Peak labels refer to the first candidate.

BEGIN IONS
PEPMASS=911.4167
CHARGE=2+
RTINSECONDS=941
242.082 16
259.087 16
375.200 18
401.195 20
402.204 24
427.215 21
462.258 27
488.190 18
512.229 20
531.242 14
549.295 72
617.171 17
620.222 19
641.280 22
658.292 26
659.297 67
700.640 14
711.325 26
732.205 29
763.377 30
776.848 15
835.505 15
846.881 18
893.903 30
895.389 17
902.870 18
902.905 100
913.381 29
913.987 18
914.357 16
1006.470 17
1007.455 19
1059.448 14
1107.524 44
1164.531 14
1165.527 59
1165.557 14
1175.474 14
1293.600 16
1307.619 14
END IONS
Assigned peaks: 401.195 b4, 462.258 y4, 488.190 int(TEEQ), 512.229 b5-H2O, 549.295 y5, 641.280 b6-NH3, 658.292 b6, 711.325 y13++, 763.377 y7, 902.905 precursor-NH3++, 913.381 b9-NH3, 1006.470 y9, 1059.448 b10, 1107.524 y10, 1164.531 y11
Rank 1: LGTEEQGTNEDVSSVTR
Confidence: 90%
PTMs: none
Mass error: -11.0 ppm
Explained intensity: 47%
Bonds covered: 7 of 16

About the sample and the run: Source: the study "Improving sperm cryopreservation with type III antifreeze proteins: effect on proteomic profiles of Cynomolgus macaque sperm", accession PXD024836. Sample conditions: organism: Macaca fascicularis; material: sperm. Cleavage enzyme: trypsin. Instrument for these spectra: timsTOF Pro.